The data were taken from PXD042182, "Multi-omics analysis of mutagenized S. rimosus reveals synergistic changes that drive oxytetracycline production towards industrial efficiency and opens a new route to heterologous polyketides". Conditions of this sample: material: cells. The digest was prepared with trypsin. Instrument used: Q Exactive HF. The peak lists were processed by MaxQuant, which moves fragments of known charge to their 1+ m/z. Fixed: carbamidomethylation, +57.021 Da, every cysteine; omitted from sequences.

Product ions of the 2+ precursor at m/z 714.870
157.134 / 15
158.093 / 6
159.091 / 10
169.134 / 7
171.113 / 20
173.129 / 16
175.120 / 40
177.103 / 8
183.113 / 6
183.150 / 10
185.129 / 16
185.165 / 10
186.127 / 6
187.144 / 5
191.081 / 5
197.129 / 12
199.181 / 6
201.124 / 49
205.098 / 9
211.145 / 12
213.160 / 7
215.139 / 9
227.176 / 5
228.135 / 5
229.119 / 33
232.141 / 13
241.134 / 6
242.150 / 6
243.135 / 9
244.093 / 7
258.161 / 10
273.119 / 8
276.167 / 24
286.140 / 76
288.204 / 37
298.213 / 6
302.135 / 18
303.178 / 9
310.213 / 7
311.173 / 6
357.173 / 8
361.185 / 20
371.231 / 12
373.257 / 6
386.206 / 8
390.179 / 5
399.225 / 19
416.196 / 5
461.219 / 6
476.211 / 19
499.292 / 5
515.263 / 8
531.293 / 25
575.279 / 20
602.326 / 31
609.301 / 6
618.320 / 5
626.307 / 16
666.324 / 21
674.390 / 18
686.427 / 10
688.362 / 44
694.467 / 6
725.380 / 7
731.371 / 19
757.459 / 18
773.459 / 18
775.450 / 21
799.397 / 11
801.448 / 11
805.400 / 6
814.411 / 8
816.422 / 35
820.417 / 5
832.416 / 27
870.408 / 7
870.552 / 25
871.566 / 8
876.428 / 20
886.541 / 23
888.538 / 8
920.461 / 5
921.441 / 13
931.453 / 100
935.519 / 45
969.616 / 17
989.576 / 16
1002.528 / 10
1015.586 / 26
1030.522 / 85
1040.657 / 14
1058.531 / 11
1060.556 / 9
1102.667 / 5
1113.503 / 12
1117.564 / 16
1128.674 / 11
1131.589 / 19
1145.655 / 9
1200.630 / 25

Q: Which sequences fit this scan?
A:
#1 DLGLVDQLVDEGR (0.99)

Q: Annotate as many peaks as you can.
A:
175.120 y1
232.141 y2
361.185 y3
476.211 y4
575.279 y5
688.362 y6
816.422 y7
931.453 y8
1030.522 y9
1200.630 y11
229.119 b2
286.140 b3
399.225 b4
158.093 y1-NH3
799.397 y7-NH3
935.519 b9-H2O
201.124 a2
371.231 a4

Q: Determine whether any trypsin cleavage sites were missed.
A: No missed sites.

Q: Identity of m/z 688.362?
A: At m/z 688.362: y6, corresponding to the last 6 residues (LVDEGR), charge 1+.